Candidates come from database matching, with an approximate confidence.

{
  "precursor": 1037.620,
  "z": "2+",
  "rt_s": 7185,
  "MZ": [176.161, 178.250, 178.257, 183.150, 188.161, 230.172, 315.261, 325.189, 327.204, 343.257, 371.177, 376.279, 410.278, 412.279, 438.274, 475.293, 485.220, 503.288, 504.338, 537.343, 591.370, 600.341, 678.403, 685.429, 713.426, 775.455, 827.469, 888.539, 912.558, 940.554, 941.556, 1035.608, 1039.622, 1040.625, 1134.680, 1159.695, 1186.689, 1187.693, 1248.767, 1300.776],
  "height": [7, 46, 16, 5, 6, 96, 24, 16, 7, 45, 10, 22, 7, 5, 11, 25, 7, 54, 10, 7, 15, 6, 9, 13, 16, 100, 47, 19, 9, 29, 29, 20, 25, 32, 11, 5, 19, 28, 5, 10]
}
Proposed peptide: [TMT6plex]-LC[Carbamidomethyl]PINLVFLPSSQK[TMT6plex] (very strong, 99%)
Mods: a TMT 6/10/11-plex tag on the N-terminus, carbamidomethylation on C2 and a TMT 6/10/11-plex tag on K14 | Elemental formula: C90[13C]8H162N20[15N]2O24S | Monoisotopic mass: 2073.2062 Da | Explained intensity: 84% | Bonds covered: 13 of 13 | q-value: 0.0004 | Taxon: Desulfitobacterium hafniense | Measured neutral mass: 2073.225 Da
Fragment assignments: 230.172: cleaved tag, 315.261: a1, 325.189: PIN internal, 327.204: NLV internal, 343.257: b1, 371.177: C[Carbamidomethyl]PI internal, 376.279: y1, 438.274: PINL internal, 475.293: a2, 485.220: C[Carbamidomethyl]PIN internal, 503.288: b2, 504.338: y2, 537.343: PINLV internal, 591.370: y3, 600.341: b3, 678.403: y4, 685.429: a4, 713.426: b4, 775.455: y5, 827.469: b5, 888.539: y6, 912.558: a6, 940.554: b6, 941.556: b6 iso1, 1035.608: y7, 1039.622: b7, 1040.625: b7 iso1, 1134.680: y8, 1186.689: b8

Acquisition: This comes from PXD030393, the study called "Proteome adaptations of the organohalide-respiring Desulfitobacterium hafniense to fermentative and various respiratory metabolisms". Sample organism: Desulfitobacterium hafniense DCB-2. Recorded for this sample: strain: DCB-2; material: cells; extract: OFF-Gel peptide fraction; fraction: 12. Proteolysis: trypsin. Acquisition: HCD on Orbitrap Fusion Lumos.